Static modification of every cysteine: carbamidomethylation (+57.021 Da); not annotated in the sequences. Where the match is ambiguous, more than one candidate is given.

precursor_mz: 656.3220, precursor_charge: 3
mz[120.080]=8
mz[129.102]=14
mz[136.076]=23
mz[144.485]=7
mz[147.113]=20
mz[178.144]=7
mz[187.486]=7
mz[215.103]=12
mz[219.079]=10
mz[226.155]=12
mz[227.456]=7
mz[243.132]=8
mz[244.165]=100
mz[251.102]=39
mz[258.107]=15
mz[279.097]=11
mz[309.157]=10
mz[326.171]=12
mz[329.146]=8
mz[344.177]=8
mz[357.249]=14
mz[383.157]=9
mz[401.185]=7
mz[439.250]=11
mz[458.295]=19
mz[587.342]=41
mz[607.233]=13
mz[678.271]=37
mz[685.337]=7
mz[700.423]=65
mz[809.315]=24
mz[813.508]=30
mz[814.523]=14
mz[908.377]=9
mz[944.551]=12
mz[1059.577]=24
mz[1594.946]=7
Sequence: EYQDAAMVDMLLETLPK (very strong, 99%)
Molecular formula: C86H139N19O29S2
Share of listed intensity explained: 72%
Bonds covered: 12 of 16
Observed mass: 1965.944 Da
Stretches of unproven order: E1-A5
Peak assignments: {"129.10": "y1-H2O", "136.08": "immonium Y", "147.11": "y1", "215.10": "internal VD", "226.16": "y2-H2O", "243.13": "internal LE", "244.17": "y2", "258.11": "internal DAA", "357.25": "y3", "458.30": "y4", "587.34": "y5", "607.23": "b5", "678.27": "b6", "700.42": "y6", "809.32": "b7", "813.51": "y7", "908.38": "b8", "944.55": "y8", "1059.58": "y9"}

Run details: Experimental condition: organism: Turritopsis sp; material: cyst; treatment: mechanical injury. Enzyme: trypsin. Run on LTQ Orbitrap, fragmented with HCD.